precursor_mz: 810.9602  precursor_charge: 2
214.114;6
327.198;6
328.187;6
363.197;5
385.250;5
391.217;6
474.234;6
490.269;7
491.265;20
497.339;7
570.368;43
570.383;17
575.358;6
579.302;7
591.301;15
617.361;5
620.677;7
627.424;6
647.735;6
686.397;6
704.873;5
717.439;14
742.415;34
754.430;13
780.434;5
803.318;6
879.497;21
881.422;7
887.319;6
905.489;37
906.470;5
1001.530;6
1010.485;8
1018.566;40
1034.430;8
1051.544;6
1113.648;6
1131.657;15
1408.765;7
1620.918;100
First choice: IVNYILYGN[Deamidated]GKPIR (confidence 0.99)
PTMs: deamidation on N9 | Calculated monoisotopic mass: 1619.9035 Da | Cleavages seen: 9 of 13 | Order not shown by the fragments: G8-N9, G10-K11, P12-R14
Ions assigned: y3 at 385.250 | y5 at 570.368 | y7 at 742.415 | y8 at 905.489 | y9 at 1018.566 | y10 at 1131.657 | y12 at 1408.765 | y12++ at 704.873 | y13++ at 754.430 | b3 at 327.198 | b4 at 490.269 | b7 at 879.497 | b9 at 1051.544 | y7-NH3++ at 363.197 | y9-NH3 at 1001.530 | prec at 1620.918

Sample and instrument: Origin (species): Nicotiana benthamiana. Experimental condition: material: leaf; treatment: TurboID-EYFP-p14 (bait); extract: streptavidin enrichment of biotinylated proteins; dose: 200 µM biotin; time: 40 h post-infiltration plus 6 h biotin; method: timsTOF Pro 2, DDA. The protein sample was treated with trypsin for digestion.